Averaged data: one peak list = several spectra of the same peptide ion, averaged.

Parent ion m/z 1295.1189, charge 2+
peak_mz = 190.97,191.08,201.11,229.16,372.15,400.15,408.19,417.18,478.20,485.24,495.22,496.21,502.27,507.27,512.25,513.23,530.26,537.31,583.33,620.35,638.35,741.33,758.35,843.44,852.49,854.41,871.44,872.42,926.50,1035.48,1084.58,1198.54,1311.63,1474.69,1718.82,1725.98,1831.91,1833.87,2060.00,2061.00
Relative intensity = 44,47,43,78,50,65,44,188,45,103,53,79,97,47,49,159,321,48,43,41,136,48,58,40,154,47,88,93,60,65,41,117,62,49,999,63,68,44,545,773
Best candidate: STNNLPMIPFYIYYSMFGFQR, probability 99%
Formula: C123H173N27O31S2
Monoisotopic mass: 2588.2232 Da
Bonds covered: 10 of 20
Protein: Pyruvate dehydrogenase E1 component (aceE, P0AFG8)
Position in protein: 587-607
Species: Escherichia coli
Stretches of unproven order: S1-N4, P6-M7, P9-F10, S15-F17, G18-R21
Marked peaks:
ion	m/z
y4	507.27
y7 +SMF	872.42
y8 +Y	1035.48
y9 +Y	1198.54
y10 +I	1311.63
y11 +Y	1474.69
y13 +PF	1718.82
y14 +I	1831.91
y16 +PM	2060.00
b4	417.18
b5 +L	530.26
b7 +PM	758.35
b8 +I	871.44
b4-NH3	400.15
b5-H2O	512.25
b5-NH3	513.23
b7-NH3	741.33
b8-NH3	854.41
a5	502.27
a8	843.44
internal PFY	408.19
y16 iso1	2061.00

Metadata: The sample was prepared from Escherichia coli. Fragmentation: HCD.